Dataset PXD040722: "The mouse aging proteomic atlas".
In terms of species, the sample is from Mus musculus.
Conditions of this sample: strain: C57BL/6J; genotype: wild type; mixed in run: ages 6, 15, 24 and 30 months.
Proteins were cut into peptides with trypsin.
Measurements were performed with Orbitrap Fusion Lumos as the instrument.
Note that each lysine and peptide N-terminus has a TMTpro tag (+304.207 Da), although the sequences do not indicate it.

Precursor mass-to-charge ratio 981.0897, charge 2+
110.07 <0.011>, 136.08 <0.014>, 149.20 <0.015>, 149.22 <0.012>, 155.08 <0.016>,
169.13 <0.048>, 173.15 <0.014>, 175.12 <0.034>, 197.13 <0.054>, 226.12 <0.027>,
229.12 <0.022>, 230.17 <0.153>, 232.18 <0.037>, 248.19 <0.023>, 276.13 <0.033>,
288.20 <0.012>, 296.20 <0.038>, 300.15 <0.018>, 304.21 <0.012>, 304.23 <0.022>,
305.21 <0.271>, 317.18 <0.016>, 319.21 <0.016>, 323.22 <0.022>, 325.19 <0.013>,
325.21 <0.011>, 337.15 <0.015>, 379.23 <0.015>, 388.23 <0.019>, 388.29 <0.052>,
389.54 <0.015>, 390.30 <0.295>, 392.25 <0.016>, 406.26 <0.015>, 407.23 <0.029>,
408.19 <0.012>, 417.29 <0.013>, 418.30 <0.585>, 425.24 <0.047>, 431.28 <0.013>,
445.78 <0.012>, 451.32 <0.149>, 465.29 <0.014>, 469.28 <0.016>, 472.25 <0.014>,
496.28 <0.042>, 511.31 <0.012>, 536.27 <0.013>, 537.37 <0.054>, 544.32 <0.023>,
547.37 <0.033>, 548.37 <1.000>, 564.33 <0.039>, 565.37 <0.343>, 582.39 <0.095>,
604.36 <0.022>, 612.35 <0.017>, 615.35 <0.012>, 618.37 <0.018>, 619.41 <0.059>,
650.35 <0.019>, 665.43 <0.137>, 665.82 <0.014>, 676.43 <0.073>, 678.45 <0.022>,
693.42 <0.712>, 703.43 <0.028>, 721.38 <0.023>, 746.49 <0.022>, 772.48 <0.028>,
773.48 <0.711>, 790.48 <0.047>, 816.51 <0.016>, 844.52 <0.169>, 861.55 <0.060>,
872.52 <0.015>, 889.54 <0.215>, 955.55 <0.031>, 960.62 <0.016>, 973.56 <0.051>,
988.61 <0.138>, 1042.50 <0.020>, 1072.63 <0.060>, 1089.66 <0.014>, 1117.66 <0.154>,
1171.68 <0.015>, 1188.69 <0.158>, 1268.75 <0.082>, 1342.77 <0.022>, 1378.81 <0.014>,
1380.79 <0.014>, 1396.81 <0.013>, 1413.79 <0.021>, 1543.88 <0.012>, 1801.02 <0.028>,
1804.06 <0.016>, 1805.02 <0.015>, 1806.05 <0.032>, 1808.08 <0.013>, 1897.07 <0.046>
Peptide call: IFQPVVEAPGAPK
Confidence: very high
Not ruled out: none found
Modified residues: only the fixed ones
Formula: C80[13C]14H151N17[15N]4O23
Monoisotopic mass: 1960.1643 Da
Error: +0.3 ppm
Intensity explained: 81%
Bonds covered: 12 of 12
Species: Mus musculus
Precursor neutral mass: 1960.165 Da
Order not shown by the fragments: none
Interpreted peaks:
155.08	int(PG)
169.13	int(PV-CO)
197.13	int(PV)
226.12	int(QP)
229.12	int(VE)
276.13	int(FQ)
296.20	int(PVV)
300.15	int(VEA)
305.21	tag ion
325.19	int(QPV)
390.30	a1
418.30	b1
425.24	int(PVVE)
451.32	y1
472.25	int(FQPV)
496.28	int(PVVEA)
537.37	a2
548.37	y2
565.37	b2
619.41	y3
665.43	a3
676.43	y4
693.42	b3
773.48	y5
790.48	b4
844.52	y6
861.55	a5
872.52	b5-NH3
889.54	b5
955.55	y7-H2O
960.62	a6
973.56	y7
988.61	b6
1072.63	y8
1089.66	a7
1117.66	b7
1188.69	b8
1268.75	y10
1342.77	b10
1396.81	y11
1543.88	y12